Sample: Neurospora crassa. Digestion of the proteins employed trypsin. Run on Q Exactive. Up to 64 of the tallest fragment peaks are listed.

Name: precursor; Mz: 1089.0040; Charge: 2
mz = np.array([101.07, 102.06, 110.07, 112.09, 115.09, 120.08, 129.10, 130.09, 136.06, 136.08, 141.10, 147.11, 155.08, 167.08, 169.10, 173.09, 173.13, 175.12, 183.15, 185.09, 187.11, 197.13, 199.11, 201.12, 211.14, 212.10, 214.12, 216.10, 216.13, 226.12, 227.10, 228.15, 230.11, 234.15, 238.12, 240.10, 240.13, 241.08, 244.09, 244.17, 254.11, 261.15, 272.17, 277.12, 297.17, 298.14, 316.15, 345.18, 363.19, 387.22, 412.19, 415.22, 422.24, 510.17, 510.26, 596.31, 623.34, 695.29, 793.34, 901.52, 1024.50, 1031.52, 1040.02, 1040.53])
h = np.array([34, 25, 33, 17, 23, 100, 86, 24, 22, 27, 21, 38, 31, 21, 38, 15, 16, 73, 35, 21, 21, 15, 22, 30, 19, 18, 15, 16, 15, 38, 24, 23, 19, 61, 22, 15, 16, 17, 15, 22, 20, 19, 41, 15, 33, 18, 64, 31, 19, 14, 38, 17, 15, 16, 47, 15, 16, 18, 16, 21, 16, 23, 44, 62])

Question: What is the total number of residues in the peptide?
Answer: Residue count: 20.

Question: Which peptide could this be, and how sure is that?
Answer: RAS(+79.97)DLASASTISGEQIFESK 90%

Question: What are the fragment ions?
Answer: 101.07 imm. Q; 102.06 imm. E; 112.09 imm. R-NH3; 120.08 imm. F; 129.10 y1-H2O; 130.09 y1-NH3; 147.11 y1; 212.10 int ASA-H2O; 216.13 y2-H2O; 228.15 b2; 230.11 int ASA; 234.15 y2; 297.17 b3-H3PO4; 345.18 y3-H2O; 363.19 y3; 412.19 b4-H3PO4; 510.17 b4; 510.26 y4; 596.31 b6-H3PO4; 623.34 y5; 1024.50 y9; 1040.02 precursor-H3PO4(2+)

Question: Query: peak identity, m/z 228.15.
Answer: Ion b2 is the peak at m/z 228.15: the first 2 residues (RA), charge 1+.